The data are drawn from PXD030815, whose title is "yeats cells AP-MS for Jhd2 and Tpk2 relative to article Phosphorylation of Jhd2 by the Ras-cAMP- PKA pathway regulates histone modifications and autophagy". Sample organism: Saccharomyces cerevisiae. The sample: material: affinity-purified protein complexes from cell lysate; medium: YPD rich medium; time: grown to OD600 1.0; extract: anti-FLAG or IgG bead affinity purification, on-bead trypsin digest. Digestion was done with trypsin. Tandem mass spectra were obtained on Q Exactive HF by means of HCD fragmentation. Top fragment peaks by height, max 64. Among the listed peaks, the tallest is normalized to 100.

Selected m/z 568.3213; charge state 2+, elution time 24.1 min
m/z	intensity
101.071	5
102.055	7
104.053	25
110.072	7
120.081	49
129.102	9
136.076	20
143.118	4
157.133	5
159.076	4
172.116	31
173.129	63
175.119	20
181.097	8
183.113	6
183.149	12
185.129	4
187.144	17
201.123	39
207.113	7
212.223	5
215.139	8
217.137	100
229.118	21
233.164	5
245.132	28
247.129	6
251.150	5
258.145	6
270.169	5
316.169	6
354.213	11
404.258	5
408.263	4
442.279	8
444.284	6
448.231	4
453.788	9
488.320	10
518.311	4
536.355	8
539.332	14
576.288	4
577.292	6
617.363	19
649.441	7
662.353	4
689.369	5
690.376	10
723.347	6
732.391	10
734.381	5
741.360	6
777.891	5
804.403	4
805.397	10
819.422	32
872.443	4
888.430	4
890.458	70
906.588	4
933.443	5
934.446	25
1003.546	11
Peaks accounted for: 101.07 imm. Q | 129.10 y1-H2O+ | 136.08 imm. Y | 187.14 a2+ | 215.14 b2+
Call: TLSISYQVPK
Probability: 60%
Alternatives: none close